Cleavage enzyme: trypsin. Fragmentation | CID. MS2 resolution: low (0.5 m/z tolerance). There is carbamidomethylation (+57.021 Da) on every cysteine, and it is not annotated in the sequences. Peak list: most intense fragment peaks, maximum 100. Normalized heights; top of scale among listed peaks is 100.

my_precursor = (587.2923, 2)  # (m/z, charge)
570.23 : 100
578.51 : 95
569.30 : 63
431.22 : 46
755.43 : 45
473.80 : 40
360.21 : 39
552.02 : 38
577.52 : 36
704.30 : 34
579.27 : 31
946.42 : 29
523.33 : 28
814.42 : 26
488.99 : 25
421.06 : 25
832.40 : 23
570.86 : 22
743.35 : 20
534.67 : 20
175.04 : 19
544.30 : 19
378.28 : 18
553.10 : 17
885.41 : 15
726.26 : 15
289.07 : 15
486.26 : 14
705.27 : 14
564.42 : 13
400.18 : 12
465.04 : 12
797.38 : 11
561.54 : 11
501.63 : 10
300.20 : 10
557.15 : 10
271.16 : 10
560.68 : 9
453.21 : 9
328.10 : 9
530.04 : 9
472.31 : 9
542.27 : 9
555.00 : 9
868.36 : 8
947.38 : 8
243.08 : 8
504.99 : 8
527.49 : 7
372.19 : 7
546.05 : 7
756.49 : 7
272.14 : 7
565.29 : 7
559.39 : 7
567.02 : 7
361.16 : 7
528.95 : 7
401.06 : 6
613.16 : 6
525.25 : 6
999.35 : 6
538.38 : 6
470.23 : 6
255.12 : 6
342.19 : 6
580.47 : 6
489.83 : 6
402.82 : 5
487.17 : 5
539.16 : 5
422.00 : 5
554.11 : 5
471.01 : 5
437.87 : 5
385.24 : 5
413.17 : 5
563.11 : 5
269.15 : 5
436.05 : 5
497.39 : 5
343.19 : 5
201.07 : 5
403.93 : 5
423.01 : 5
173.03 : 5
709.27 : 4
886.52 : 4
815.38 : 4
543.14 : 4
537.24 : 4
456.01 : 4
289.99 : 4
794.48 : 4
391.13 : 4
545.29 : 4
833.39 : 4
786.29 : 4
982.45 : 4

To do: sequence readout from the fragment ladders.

From precursor m/z 587.2923 and charge 2+, the neutral mass comes to 1172.570 Da.

y ladder (C-terminus first), start = water + proton (19.018):
y1 175.04: +156.02 = R
y2 289.07: +114.03 = N
y3 360.21: +71.14 = A
y4 431.22: +71.01 = A
y5 544.30: +113.08 = L/I
y6 704.30: +160.00 = C(+57.02)
y7 832.40: +128.10 = K/Q
y8 946.42: +114.02 = N
MH+ exceeds the last y ion by 227.16, corresponding to maybe A + R, or K/Q + V, or L/I + N; order not shown

b series | from N-terminus | start H+ (1.007):
b? 470.23: +469.22 = an open gap
b? 743.35: +273.12 = maybe C(+57.02) + L/I, or S + W; order not shown
b? 814.42: +71.07 = A
b? 885.41: +70.99 = A
MH+ less water exceeds the last b ion by 270.16, corresponding to maybe N + R; order not shown

Result: (227.16 Da)N(K/Q)CLAANR, incomplete where a mass is shown. Any L could be I.

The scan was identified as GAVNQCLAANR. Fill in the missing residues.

227.16 = GAV (calculated 227.127)
Calculated mass 1172.572 Da; observed 1172.570 Da.

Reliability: 0.99
Peak assignments:
175.04  y1
289.07  y2
360.21  y3
431.22  y4
544.30  y5
704.30  y6
832.40  y7
946.42  y8
473.80  y8^2+
523.33  y9^2+
470.23  b5
743.35  b7
814.42  b8
885.41  b9
271.16  y2-18
413.17  y4-18
453.21  b5-17
613.16  b6-17
726.26  b7-17
797.38  b8-17
868.36  b9-17
982.45  b10-17
578.51  prec-18^2+
361.16  y3 iso1
545.29  y5 iso1
705.27  y6 iso1
833.39  y7 iso1
886.52  b9 iso1
947.38  y8 iso1